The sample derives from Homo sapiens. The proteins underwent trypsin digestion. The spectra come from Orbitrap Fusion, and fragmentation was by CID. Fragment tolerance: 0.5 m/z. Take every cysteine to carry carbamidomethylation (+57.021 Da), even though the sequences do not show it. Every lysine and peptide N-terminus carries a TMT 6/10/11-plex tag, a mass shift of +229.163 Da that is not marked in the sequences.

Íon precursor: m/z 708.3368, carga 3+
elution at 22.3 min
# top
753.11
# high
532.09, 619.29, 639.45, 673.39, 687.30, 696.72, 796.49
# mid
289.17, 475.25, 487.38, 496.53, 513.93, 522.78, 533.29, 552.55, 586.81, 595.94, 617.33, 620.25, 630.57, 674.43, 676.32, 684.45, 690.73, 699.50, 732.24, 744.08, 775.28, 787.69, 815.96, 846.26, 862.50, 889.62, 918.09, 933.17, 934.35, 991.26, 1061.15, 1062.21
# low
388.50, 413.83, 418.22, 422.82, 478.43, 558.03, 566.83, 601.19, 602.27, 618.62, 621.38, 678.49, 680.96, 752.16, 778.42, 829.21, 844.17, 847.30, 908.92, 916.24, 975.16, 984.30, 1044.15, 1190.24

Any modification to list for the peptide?
No, there is none to report.

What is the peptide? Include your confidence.
NCLGTSEAQSNLSGGENR
Confidence: firm, 99%

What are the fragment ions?
y2	289.17
y3	418.22
y4	475.25
y5	532.09
y5 iso1	533.29
y11 2+	566.83
y6-H2O	601.19
b3	617.33
y6	619.29
y6 iso1	620.25
b10 2+	639.45
b11-H2O 2+	687.30
b11 2+	696.72
y7	732.24
b12 2+	753.11
b5	775.28
b13-H2O 2+ or b13-NH3 2+	787.69
b13 2+	796.49
y8-NH3	829.21
y8	846.26
y8 iso1	847.30
y9	933.17
y9 iso1	934.35
b7	991.26

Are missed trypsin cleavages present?
No, none.